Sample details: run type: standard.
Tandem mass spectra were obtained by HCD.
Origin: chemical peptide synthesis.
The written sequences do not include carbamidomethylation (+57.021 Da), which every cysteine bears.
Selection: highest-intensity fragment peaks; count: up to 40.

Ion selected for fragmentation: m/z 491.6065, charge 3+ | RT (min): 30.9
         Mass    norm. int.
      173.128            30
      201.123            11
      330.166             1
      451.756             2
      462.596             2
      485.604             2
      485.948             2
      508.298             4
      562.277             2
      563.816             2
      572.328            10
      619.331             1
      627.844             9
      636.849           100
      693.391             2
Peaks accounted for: 173.128 = a(2), 201.123 = b(2), 330.166 = b(3), 451.756 = y(7)^2, 462.596 = y(11)^3, 485.604 = precursor-H2O^3, 508.298 = y(8)^2, 563.816 = y(9)-NH3^2, 572.328 = y(9)^2, 627.844 = y(10)-H2O^2, 636.849 = y(10)^2, 693.391 = y(11)^2
Leading candidate: SIEQLQETLRQK, probability 90%
Matched intensity: 97%
Bonds covered: 5 of 11
Precursor neutral mass: 1471.798 Da
Stretches of unproven order: Q6-K12